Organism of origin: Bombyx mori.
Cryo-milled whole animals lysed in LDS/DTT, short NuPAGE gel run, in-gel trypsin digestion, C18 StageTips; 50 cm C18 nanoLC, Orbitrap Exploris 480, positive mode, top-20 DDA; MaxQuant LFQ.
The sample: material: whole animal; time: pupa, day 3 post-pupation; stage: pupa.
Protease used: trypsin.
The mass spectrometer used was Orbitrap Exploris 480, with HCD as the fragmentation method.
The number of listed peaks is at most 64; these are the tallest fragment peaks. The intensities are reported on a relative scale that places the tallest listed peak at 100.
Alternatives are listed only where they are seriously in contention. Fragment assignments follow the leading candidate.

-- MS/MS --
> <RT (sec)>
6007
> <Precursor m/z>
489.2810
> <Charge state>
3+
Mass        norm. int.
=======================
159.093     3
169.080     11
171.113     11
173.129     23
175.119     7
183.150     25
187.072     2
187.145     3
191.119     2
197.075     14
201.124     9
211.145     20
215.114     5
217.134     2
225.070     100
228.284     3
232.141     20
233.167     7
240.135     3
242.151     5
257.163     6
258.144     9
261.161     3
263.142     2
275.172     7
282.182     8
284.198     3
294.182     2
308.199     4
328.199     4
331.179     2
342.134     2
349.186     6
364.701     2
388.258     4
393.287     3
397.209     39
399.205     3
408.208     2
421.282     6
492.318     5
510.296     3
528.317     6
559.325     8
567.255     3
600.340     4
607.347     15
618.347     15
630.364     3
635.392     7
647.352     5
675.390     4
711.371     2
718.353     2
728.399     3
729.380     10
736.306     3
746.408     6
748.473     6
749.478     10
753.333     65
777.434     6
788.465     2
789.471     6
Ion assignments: 275.17 -> y2 +QK, 388.26 -> y3 +L, 618.35 -> y5 +ET, 746.41 -> y6 +Q, 211.15 -> b2 +PL, 308.20 -> b3 +P, 421.28 -> b4 +L, 492.32 -> b5 +A, 607.35 -> b6 +D, 257.16 -> y2-H2O, 258.14 -> y2-NH3, 600.34 -> y5-H2O, 728.40 -> y6-H2O, 729.38 -> y6-NH3, 364.70 -> y6-H2O++, 183.15 -> a2, 393.29 -> a4, 282.18 -> int. PLA, 397.21 -> int. PLAD, 510.30 -> int. PLADL
Putative IDs: {"PLPLADLQETLQK": "near certain, 99%"}
PTMs: none
Calculated mass: 1464.8188 Da
Matched intensity: 33%
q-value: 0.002
Order taken from the database: P1-L2, E9-T10, Q12-K13